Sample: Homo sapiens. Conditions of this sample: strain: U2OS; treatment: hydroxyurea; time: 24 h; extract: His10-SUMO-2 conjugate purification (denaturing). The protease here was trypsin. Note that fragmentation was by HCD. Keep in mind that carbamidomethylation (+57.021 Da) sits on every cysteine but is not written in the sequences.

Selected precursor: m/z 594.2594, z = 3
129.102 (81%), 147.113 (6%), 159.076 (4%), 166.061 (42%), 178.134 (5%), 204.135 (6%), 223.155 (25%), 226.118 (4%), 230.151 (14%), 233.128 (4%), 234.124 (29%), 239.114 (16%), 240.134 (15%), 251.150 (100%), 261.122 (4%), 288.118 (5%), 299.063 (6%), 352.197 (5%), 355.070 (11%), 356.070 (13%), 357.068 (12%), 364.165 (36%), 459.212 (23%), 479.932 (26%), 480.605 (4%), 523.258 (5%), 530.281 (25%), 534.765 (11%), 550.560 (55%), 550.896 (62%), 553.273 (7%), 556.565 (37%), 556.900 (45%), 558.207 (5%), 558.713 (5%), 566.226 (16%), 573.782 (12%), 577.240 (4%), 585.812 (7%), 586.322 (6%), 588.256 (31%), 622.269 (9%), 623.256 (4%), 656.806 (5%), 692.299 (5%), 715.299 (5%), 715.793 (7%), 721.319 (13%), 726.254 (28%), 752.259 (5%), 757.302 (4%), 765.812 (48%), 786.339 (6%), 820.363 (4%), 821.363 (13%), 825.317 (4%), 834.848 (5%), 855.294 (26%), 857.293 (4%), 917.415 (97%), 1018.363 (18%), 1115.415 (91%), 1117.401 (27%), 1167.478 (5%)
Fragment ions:
- y1 +K, 147.113
- y2 +G, 204.135
- y3 +C, 364.165
- y5 +SD, 566.226
- y6 +C, 726.254
- y7 +E, 855.294
- y8 +Y, 1018.363
- y9 +P, 1115.415
- y9^2+, 558.207
- y12^2+ +GEK, 715.299
- y13^2+ +T, 765.812
- y14^3+ +H, 556.565
- b2 +IH, 251.150
- b3 +T, 352.197
- y1-18, 129.102
- y13-17^2+, 757.302
- a2, 223.155
- p-18^3+, 588.256
- int(TGE), 288.118
- int(PYECSD), 752.259
- y14^3+ 13C, 556.900
- y9^2+ 13C, 558.713
Possible sequences:
* IHTGEKPYECSDCGK (0.85)
Mods: only the fixed ones | Calculated mass: 1779.7556 Da | Backbone bonds with an ion: 11 of 14 | Neutral mass: 1779.756 Da | Order not fixed by the main ion series: G4-K6, S11-D12